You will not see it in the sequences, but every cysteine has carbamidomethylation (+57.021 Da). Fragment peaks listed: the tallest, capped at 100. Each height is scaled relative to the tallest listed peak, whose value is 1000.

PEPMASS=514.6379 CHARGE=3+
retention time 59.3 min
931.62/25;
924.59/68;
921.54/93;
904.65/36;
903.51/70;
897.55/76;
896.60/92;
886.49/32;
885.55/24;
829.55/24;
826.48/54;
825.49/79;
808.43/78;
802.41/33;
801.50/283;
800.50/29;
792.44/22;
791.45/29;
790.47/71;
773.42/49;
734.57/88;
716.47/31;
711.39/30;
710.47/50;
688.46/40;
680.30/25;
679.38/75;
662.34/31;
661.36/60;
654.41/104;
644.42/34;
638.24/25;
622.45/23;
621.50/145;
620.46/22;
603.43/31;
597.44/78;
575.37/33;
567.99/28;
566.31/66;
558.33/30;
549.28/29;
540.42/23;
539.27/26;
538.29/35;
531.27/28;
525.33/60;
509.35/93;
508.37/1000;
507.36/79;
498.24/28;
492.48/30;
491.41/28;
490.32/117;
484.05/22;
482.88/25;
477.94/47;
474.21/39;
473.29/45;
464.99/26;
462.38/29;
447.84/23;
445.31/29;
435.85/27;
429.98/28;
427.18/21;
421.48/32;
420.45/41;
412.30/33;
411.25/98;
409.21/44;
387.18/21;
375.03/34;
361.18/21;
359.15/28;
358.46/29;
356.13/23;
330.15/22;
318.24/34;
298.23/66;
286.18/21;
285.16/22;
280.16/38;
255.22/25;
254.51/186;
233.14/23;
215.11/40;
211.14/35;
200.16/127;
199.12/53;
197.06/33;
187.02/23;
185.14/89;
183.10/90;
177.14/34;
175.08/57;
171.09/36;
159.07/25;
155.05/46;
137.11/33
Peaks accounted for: 185.14 y1+, 298.23 y2+, 411.25 y3+, 621.50 y5+, 734.57 y6+, 808.43 b7+, 921.54 b8+, 254.51 b4++ or y4++, 490.32 b4-H2O+ or y4-H2O+, 508.37 y4+ or b4+, 412.30 y3+ isotope
Ranked matches:
  ELK[Label:13C(6)15N(2)]ENGELLPILR[Label:13C(6)15N(4)] (secure)
Elemental formula: C56[13C]12H118N12[15N]6O21 | Calculated monoisotopic mass: 1540.8944 Da | Precursor mass error: -1.6 ppm | Share of listed intensity explained: 34% | Bond coverage: 5 of 12 | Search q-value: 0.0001 | From protein: Glutaredoxin-3 (GLRX3, O76003) | Taxon: Homo sapiens | Neutral mass: 1540.892 Da | Residues the ladder does not order: E1-E7, L9-P10

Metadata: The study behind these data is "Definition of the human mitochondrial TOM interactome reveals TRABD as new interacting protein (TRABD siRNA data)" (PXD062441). Source organism: Homo sapiens. The sample: strain: HEK293 Flp-In T-REx; material: whole cell lysate; medium: SILAC DMEM high glucose with 10% dialyzed FBS; time: 72 h after siRNA transfection; silac mix: TRABD siRNA versus non-targeting siRNA. Protein digestion was performed with trypsin. MS instrument: Orbitrap Ascend | fragmentation: HCD. The fragment scans are low resolution (about ±0.5 m/z).